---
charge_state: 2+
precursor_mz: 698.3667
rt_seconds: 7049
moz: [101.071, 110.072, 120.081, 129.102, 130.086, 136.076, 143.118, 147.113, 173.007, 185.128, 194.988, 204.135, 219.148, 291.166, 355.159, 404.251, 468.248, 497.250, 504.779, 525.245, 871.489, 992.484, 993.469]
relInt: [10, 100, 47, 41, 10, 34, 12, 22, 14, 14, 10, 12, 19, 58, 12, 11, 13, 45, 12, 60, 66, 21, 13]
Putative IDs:
1. [-17.0265]-QLYHPEQIISGK | near certain
Mods: cyclisation to pyroglutamate on the N-terminus | Formula: C64H98N16O19 | Error: -0.4 ppm | Explained intensity: 80% | Bond coverage: 6 of 11 | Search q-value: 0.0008 | Residues the ladder does not order: Q1-Y3, P5-I8
Matched peaks: 110.072 -> imm. H | 871.489 -> y8 | 525.245 -> b4 | 291.166 -> y3 | 497.250 -> a4 | 129.102 -> y1-H2O | 136.076 -> imm. Y | 147.113 -> y1 | 992.484 -> b8 | 468.248 -> int PEQI | 204.135 -> y2 | 355.159 -> int PEQ | 504.779 -> y9 2+ | 404.251 -> y4 | 130.086 -> y1-NH3 | 101.071 -> imm. Q

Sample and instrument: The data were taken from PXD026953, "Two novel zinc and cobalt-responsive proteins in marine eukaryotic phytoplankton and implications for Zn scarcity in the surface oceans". Sample details: organism: Thalassiosira pseudonana; strain: CCMP1335; material: whole cells; treatment: zinc added (no cobalt); time: log phase; medium: EDTA-buffered trace metal seawater medium. enzyme=trypsin. Note that the instrument was Q Exactive.